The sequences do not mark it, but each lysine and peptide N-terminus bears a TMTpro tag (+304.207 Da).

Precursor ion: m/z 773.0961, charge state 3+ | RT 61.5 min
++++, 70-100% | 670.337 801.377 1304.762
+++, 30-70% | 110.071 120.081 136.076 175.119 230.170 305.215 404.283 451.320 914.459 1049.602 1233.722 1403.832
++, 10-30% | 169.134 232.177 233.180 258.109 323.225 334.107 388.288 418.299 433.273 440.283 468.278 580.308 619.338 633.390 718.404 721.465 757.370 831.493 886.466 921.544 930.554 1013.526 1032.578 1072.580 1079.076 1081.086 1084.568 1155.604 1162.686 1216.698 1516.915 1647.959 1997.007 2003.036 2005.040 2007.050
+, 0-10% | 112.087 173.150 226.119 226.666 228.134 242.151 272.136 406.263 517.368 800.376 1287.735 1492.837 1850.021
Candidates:
  YSDMIVAAIQAEKNR, secure
PTMs: only the fixed ones | Elemental formula: C89[13C]14H171N23[15N]4O30S | Calculated monoisotopic mass: 2316.2757 Da | Error: -4.0 ppm | Intensity explained: 60% | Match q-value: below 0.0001 | Protein: Histone H1.0 (H1-0, P07305) | Protein positions: 28-42 | Organism: Homo sapiens | Stretches of unproven order: S2-D3, A11-E12, K13-N14
Explained peaks: [(112.087, "imm(R-NH3)"), (136.076, "imm(Y)"), (175.119, "y1"), (242.151, "int IQ"), (272.136, "y2-NH3"), (305.215, "intact tag"), (334.107, "int SDM"), (440.283, "a1"), (468.278, "b1"), (633.390, "int AEK"), (670.337, "b3"), (721.465, "y3"), (801.377, "b4"), (886.466, "a5"), (914.459, "b5"), (921.544, "y5"), (1013.526, "b6"), (1032.578, "y6-NH3"), (1049.602, "y6"), (1084.568, "b7"), (1155.604, "b8"), (1162.686, "y7"), (1216.698, "y8-NH3"), (1233.722, "y8"), (1287.735, "y9-NH3"), (1304.762, "y9"), (1403.832, "y10"), (1516.915, "y11"), (1647.959, "y12"), (1850.021, "y14")]

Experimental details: The specimen is from Homo sapiens. Recorded for this sample: strain: LNCaP; material: nuclear lysate. The protein sample was treated with trypsin for digestion. Which instrument and fragmentation? Orbitrap Exploris 480 and HCD.